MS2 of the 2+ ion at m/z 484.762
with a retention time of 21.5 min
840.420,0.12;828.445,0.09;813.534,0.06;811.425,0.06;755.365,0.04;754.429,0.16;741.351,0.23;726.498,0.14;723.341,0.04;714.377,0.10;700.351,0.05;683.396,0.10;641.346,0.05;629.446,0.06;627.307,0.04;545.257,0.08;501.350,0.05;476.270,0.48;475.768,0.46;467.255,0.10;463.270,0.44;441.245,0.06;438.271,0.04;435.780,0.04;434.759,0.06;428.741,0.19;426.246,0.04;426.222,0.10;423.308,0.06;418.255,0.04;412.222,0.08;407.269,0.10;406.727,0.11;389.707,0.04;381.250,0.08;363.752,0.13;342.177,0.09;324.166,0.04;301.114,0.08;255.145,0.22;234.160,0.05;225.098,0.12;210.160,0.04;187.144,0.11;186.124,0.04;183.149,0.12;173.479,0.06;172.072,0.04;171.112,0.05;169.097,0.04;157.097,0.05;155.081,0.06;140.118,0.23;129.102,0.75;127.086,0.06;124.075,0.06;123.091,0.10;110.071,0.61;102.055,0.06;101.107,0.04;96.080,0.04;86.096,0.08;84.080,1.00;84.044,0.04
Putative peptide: KVNGEVSHV
Confidence in the match: 99%
Calculated mass: 967.5087 Da
Explained intensity: 35%
Protein match: Band 4.1-like protein 2 (EPB41L2, O43491)
Measured neutral mass: 967.509 Da
Order not shown by the fragments: G4-E5
Assigned peaks: {"immonium E-18": 84.044, "immonium K-17": 84.080, "a1": 101.107, "immonium E": 102.055, "immonium H": 110.071, "b2-18": 210.160, "y2": 255.145, "internal NGE": 301.114, "y3-18": 324.166, "y3": 342.177, "b8(2+)": 426.222, "y4": 441.245, "y6": 627.307, "b7": 714.377, "y7-18": 723.341, "y7": 741.351, "y8": 840.420}

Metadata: Sample from Homo sapiens. The sample: run type: fraction series; strain: SK-N-MC expressing HLA-A*02:01; material: cells; health: Ewing sarcoma; treatment: interferon gamma; dose: 100 IU/mL; time: 24 h; extract: HLA class I peptides (bb7.2 immunoprecipitation); fraction: 9. A protease was not used on the sample before the peptides were measured. Spectra from Orbitrap Fusion, fragmentation method HCD.